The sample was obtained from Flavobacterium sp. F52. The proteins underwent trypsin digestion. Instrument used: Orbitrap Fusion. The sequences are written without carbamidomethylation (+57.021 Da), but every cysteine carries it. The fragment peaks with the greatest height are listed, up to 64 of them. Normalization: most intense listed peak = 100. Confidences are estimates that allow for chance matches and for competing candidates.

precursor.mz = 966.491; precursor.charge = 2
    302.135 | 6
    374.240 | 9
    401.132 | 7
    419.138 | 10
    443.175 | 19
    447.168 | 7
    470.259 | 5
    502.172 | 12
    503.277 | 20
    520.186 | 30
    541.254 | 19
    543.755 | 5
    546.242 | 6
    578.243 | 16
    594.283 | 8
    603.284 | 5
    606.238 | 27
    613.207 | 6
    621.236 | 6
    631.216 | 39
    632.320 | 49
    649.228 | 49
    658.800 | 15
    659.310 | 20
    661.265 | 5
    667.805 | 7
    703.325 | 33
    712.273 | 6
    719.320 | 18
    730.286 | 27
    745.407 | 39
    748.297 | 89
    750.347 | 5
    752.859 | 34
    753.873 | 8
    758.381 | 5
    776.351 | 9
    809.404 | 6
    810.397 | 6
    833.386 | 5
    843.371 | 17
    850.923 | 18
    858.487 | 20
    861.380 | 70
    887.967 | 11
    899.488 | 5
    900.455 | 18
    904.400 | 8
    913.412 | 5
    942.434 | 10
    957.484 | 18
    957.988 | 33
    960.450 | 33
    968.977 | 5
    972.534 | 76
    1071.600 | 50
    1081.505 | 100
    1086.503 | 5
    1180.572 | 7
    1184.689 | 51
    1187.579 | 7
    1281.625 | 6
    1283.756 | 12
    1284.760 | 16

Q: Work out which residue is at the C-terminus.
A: The residue is lysine (K).

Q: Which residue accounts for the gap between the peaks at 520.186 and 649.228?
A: The peaks are 129.042 apart, matching glutamate (E) with residue mass 129.043.

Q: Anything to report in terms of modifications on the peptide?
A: The answer is no.

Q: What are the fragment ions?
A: y3+ +VQK = 374.240, y4+ +E = 503.277, y5+ +E = 632.320, y6+ +I = 745.407, y7+ +L = 858.487, y8+ +N = 972.534, y9+ +V = 1071.600, y10+ +L = 1184.689, y11+ +V = 1283.756, b4+ = 419.138, b5+ +T = 520.186, b6+ +E = 649.228, b7+ +V = 748.297, b8+ +L = 861.380, b9+ +V = 960.450, b11+ +NL = 1187.579, b4-H2O+ = 401.132, b5-H2O+ = 502.172, b6-H2O+ = 631.216, b7-H2O+ = 730.286, b8-H2O+ = 843.371, b9-H2O+ = 942.434, a6+ = 621.236, a8+ = 833.386, parent-H2O++ = 957.484, parent-NH3++ = 957.988, internal-TDTE = 447.168, internal-NLIE = 470.259, y11+ isotope = 1284.760

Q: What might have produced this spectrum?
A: SDTDTEVLVNLIEEVQK (confidence 99%)

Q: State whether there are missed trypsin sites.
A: Zero missed sites.